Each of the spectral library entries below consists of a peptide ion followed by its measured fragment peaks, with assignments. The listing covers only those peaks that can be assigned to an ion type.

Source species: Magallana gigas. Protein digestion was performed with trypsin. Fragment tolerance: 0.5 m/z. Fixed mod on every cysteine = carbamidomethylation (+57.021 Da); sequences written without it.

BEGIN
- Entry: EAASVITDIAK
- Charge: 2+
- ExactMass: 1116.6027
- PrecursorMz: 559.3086
M/Z        RA         assignment
--------------------------------
341.3      9          b4-H2O
440.2      43         b5-H2O
441.3      6          b5-H2O iso1
446.4      10         y4
458.3      7          b5
459.3      7          y9²⁺
547.3      58         y5
548.3      9          y5 iso1
550.4      41         prec-H2O²⁺
654.3      8          b7-H2O
660.4      100        y6
661.4      22         y6 iso1
759.5      26         y7
760.5      7          y7 iso1
846.5      13         y8
917.5      7          y9
953.5      7          b10-H2O
END
Chance of being right: 99%

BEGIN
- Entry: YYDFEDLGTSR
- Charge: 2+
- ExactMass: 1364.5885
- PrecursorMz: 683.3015
M/Z        RA         assignment
--------------------------------
299.2      36         a2
327.3      16         b2
420.3      31         y4
442.3      23         b3
533.3      17         y5
561.2      17         a4
648.3      51         y6
777.5      44         y7
833.4      18         b6
924.3      44         y8
946.4      20         b7
1039.4     100        y9
1040.4     31         y9 iso1
END
Chance of being right: 99%